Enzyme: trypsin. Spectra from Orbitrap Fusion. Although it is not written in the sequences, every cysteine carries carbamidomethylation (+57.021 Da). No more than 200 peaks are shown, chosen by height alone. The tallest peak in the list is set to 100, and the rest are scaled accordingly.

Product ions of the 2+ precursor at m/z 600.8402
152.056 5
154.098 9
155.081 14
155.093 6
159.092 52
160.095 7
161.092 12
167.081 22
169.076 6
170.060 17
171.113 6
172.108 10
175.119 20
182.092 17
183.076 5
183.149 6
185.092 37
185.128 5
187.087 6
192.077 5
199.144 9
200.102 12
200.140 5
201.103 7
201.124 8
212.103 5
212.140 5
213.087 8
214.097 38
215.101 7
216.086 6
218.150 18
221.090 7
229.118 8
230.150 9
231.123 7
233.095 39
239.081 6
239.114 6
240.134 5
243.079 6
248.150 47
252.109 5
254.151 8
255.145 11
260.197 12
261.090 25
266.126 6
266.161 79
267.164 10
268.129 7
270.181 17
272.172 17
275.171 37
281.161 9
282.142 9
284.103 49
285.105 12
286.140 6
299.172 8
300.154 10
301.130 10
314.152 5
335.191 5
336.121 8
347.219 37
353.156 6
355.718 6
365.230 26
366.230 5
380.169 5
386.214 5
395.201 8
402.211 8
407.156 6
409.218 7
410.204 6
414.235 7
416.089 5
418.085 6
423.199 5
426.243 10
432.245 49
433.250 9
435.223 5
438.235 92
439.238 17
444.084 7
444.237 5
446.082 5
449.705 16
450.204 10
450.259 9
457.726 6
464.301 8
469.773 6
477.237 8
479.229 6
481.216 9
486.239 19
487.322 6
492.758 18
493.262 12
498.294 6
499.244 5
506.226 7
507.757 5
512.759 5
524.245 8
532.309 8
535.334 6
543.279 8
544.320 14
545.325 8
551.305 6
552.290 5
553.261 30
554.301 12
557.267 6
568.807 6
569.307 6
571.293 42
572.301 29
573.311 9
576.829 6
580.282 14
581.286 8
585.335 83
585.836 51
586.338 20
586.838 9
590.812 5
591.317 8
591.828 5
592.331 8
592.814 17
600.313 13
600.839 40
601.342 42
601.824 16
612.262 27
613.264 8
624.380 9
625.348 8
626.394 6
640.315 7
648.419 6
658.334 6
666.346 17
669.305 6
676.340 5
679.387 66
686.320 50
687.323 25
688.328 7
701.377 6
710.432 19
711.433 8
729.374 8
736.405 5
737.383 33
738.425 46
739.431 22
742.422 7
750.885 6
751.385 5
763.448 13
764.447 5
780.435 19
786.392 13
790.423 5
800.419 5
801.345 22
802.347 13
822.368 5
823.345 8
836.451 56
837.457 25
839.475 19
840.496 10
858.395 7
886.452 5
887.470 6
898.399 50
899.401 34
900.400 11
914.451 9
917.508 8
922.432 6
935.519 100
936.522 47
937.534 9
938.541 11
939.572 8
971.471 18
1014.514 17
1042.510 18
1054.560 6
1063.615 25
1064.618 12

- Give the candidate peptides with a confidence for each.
  HKVVAIDYGAK (99%)

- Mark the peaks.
  200.140 = y2-H2O | 201.124 = y2-NH3 | 218.150 = y2 | 248.150 = b2-H2O | 266.161 = b2 | 267.164 = b2 iso1 | 268.129 = y5-H2O(2+) | 270.181 = internal VVA | 275.171 = y3 | 300.154 = internal AID | 336.121 = internal DYG | 347.219 = b3-H2O | 365.230 = b3 | 366.230 = b3 iso1 | 407.156 = internal DYGA | 438.235 = y4 | 439.238 = y4 iso1 | 464.301 = b4 | 532.309 = y10(2+) | 535.334 = b5 | 553.261 = y5 | 592.331 = precursor-NH3(2+) | 600.839 = precursor(2+) | 601.342 = precursor(2+) iso1 | 648.419 = b6 | 666.346 = y6 | 737.383 = y7 | 763.448 = b7 | 764.447 = b7 iso1 | 836.451 = y8 | 837.457 = y8 iso1 | 917.508 = y9-H2O | 935.519 = y9 | 936.522 = y9 iso1 | 937.534 = y9 iso2 | 1054.560 = b10 | 1063.615 = y10 | 1064.618 = y10 iso1
Probably mixed in: VADHTPGVPGPR (2+, m/z 601.82): 171.113 = b2 | 175.119 = y1 | 272.172 = y2 | 286.140 = b3 | 423.199 = b4 | 426.243 = y4 | 524.245 = b5 | 679.387 = y7 | 780.435 = y8